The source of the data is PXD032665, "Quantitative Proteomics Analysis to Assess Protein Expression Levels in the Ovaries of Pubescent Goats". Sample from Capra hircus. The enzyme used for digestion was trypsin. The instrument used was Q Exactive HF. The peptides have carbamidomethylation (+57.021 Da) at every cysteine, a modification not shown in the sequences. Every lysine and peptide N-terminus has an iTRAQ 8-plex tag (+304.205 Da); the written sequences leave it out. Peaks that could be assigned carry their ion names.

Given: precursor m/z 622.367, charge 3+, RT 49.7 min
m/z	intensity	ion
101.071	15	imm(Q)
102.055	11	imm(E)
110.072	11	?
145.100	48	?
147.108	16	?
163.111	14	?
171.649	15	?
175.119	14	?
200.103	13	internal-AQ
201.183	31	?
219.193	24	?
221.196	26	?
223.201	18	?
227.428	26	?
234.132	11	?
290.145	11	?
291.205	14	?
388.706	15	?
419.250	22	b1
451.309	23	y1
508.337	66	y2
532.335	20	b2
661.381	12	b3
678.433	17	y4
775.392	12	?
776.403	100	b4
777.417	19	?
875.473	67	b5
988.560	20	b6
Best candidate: NIEDVIAQGIGK
Estimated probability: 99%
Cleavages seen: 9 of 11
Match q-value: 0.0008
Order not shown by the fragments: A7-Q8, G9-I10